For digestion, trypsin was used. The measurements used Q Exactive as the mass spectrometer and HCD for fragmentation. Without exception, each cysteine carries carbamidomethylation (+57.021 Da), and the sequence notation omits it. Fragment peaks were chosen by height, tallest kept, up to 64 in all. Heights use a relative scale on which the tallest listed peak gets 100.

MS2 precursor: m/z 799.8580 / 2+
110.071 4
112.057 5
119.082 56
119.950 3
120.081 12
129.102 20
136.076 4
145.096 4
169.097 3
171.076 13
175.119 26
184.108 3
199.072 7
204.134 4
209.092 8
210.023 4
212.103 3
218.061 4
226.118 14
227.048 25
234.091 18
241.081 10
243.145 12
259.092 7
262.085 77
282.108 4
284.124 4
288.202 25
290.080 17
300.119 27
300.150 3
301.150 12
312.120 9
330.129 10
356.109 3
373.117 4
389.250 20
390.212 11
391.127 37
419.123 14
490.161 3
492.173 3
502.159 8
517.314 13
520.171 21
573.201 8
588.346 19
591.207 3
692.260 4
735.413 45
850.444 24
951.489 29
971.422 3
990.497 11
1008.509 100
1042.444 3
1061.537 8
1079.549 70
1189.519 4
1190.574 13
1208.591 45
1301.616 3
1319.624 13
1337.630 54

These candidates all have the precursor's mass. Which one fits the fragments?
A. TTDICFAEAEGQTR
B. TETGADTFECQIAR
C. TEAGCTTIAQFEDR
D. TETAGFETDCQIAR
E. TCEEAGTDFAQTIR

TCEEAGTDFAQTIR (E).

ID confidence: firm
Ions assigned: 175.12 [y1] | 288.20 [y2] | 389.25 [y3] | 517.31 [y4] | 588.35 [y5] | 735.41 [y6] | 850.44 [y7] | 951.49 [y8] | 1008.51 [y9] | 1079.55 [y10] | 1208.59 [y11] | 1337.63 [y12] | 262.09 [b2] | 391.13 [b3] | 520.17 [b4] | 591.21 [b5] | 990.50 [y9-H2O] | 1061.54 [y10-H2O] | 1190.57 [y11-H2O] | 1319.62 [y12-H2O] | 373.12 [b3-H2O] | 502.16 [b4-H2O] | 573.20 [b5-H2O] | 234.09 [a2] | 492.17 [a4] | 241.08 [internal-EE-H2O] | 259.09 [internal-EE] | 290.08 [internal-CE] | 301.15 [internal-AQT] | 312.12 [internal-EEA-H2O] | 330.13 [internal-EEA] | 419.12 [internal-CEE] | 490.16 [internal-CEEA] | 120.08 [imm F]